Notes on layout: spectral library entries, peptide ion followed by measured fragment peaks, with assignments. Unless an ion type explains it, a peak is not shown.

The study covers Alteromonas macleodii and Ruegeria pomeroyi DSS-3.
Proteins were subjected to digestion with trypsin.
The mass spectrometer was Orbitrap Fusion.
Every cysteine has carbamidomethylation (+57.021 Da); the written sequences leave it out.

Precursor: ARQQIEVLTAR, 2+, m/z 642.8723
1. 155.081 / 9 = TA-H2O internal
2. 158.092 / 23 = y1-NH3
3. 173.092 / 8 = TA internal
4. 175.119 / 100 = y1
5. 197.127 / 7 = LT-H2O internal
6. 211.119 / 49 = b2-NH3
7. 215.138 / 8 = LT internal
8. 246.155 / 21 = y2
9. 257.123 / 8 = QQ internal
10. 330.178 / 7 = y3-NH3
11. 347.203 / 9 = y3
12. 356.200 / 6 = b3
13. 460.288 / 11 = y4
14. 559.352 / 21 = y5
15. 634.363 / 11 = precursor-NH3++
16. 688.393 / 22 = y6
17. 726.388 / 27 = b6
18. 801.477 / 20 = y7
19. 825.454 / 20 = b7
20. 929.540 / 17 = y8
21. 938.543 / 11 = b8
22. 1057.601 / 23 = y9
Match confidence: secure, 99%

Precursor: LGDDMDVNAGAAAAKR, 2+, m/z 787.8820
1. 171.112 / 8 = b2
2. 175.119 / 37 = y1
3. 231.061 / 3 = DD internal
4. 247.074 / 8 = DM internal
5. 271.140 / 2 = AGAA internal
6. 286.139 / 15 = b3
7. 288.082 / 13 = GDD internal
8. 303.213 / 4 = y2
9. 346.140 / 2 = MDV internal
10. 357.222 / 2 = y3-NH3
11. 362.102 / 11 = DDM internal
12. 374.251 / 7 = y3
13. 383.157 / 3 = b4-H2O
14. 401.166 / 19 = b4
15. 419.121 / 2 = GDDM internal
16. 445.288 / 10 = y4
17. 477.129 / 4 = DDMD internal
18. 516.322 / 14 = y5
19. 532.203 / 2 = b5
20. 587.362 / 8 = y6
21. 629.223 / 7 = b6-H2O
22. 644.382 / 48 = y7
23. 647.237 / 14 = b6
24. 715.421 / 36 = y8
25. 779.368 / 4 = precursor-NH3++
26. 812.437 / 12 = y9-NH3
27. 829.463 / 100 = y9
28. 911.514 / 3 = y10-NH3
29. 928.530 / 37 = y10
30. 1026.537 / 4 = y11-NH3
31. 1043.554 / 46 = y11
32. 1174.596 / 8 = y12
33. 1404.640 / 3 = y14
Match confidence: secure, 99%

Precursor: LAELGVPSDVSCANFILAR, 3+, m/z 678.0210
1. 157.133 / 39 = a2
2. 175.119 / 85 = y1
3. 185.128 / 57 = b2
4. 246.156 / 25 = y2
5. 270.181 / 16 = LGV internal
6. 282.108 / 22 = PSD-H2O internal
7. 300.119 / 80 = PSD internal
8. 314.170 / 55 = b3
9. 359.240 / 51 = y3
10. 371.191 / 50 = AELG internal
11. 399.184 / 40 = VPSD internal
12. 427.256 / 17 = b4
13. 484.275 / 19 = b5
14. 486.221 / 17 = PSDVS internal
15. 555.351 / 21 = a6
16. 583.340 / 43 = b6
17. 619.392 / 41 = y5
18. 733.438 / 67 = y6
19. 804.471 / 78 = y7
20. 964.503 / 51 = y8
21. 1051.534 / 100 = y9
22. 1265.625 / 15 = y11
23. 1352.667 / 18 = y12
Match confidence: secure, 99%

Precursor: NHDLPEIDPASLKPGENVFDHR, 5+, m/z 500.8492
1. 175.119 / 45 = y1
2. 235.083 / 9 = b2-NH3
3. 252.109 / 29 = b2
4. 256.129 / 10 = PAS internal
5. 284.124 / 9 = DPA internal
6. 312.177 / 100 = y2
7. 349.125 / 8 = b3-H2O
8. 350.107 / 11 = b3-NH3
9. 367.135 / 52 = b3
10. 427.206 / 9 = y3
11. 463.190 / 8 = b4-NH3
12. 480.220 / 79 = b4
13. 522.938 / 13 = y14+++
14. 523.273 / 21 = y14+++ isotope
15. 535.751 / 14 = y9++
16. 574.272 / 22 = y4
17. 699.857 / 10 = y12++
18. 706.315 / 30 = b6
19. 735.382 / 9 = y13++
20. 1070.499 / 38 = y9
Match confidence: secure, 99%

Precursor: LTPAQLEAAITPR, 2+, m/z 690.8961
1. 169.097 / 35 = PA internal
2. 175.119 / 14 = y1
3. 187.144 / 25 = a2
4. 197.128 / 7 = b2-H2O
5. 200.103 / 9 = AQ internal
6. 214.155 / 5 = QL-CO internal
7. 215.139 / 17 = b2
8. 242.150 / 6 = QL internal
9. 255.145 / 12 = y2-NH3
10. 272.171 / 25 = y2
11. 294.181 / 4 = b3-H2O
12. 297.155 / 100 = PAQ internal
13. 356.192 / 4 = y3-NH3
14. 373.219 / 36 = y3
15. 410.240 / 20 = PAQL internal
16. 486.305 / 22 = y4
17. 490.780 / 18 = y9-H2O++
18. 511.288 / 6 = b5
19. 539.282 / 12 = PAQLE internal
20. 557.339 / 40 = y5
21. 575.318 / 8 = y11-NH3++
22. 583.830 / 41 = y11++
23. 610.316 / 7 = PAQLEA internal
24. 628.377 / 67 = y6
25. 634.354 / 4 = y12++
26. 739.410 / 5 = y7-H2O
27. 757.419 / 95 = y7
28. 870.504 / 84 = y8
29. 980.557 / 5 = y9-H2O
30. 981.539 / 13 = y9-NH3
31. 998.562 / 49 = y9
32. 1069.598 / 41 = y10
33. 1166.650 / 59 = y11
Match confidence: secure, 99%

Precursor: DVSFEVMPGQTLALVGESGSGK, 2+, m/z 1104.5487
1. 187.107 / 10 = a2
2. 201.122 / 2 = EV-CO internal
3. 204.133 / 3 = y2
4. 207.112 / 13 = SF-CO internal
5. 215.102 / 11 = b2
6. 215.138 / 3 = TL internal
7. 229.118 / 5 = EV internal
8. 235.108 / 15 = SF internal
9. 277.118 / 13 = FE internal
10. 283.140 / 12 = PGQ internal
11. 284.123 / 16 = b3-H2O
12. 302.134 / 7 = b3
13. 346.139 / 9 = SFE-H2O internal
14. 348.188 / 3 = y4
15. 364.149 / 23 = SFE internal
16. 376.186 / 12 = FEV internal
17. 384.185 / 6 = PGQT internal
18. 431.191 / 14 = b4-H2O
19. 435.220 / 14 = y5
20. 449.202 / 3 = b4
21. 463.218 / 17 = VSFE internal
22. 497.273 / 3 = PGQTL internal
23. 560.234 / 17 = b5-H2O
24. 568.309 / 9 = PGQTLA internal
25. 578.245 / 36 = b5
26. 621.282 / 36 = y7
27. 649.313 / 3 = a6
28. 659.305 / 6 = b6-H2O
29. 677.316 / 19 = b6
30. 720.352 / 21 = y8
31. 833.436 / 15 = y9
32. 904.472 / 17 = y10
33. 1017.565 / 3 = y11
34. 1118.599 / 11 = y12
35. 1303.675 / 7 = y14
36. 1382.720 / 8 = y15-H2O
37. 1400.736 / 100 = y15
38. 1531.769 / 22 = y16
39. 1759.883 / 3 = y18
Match confidence: secure, 99%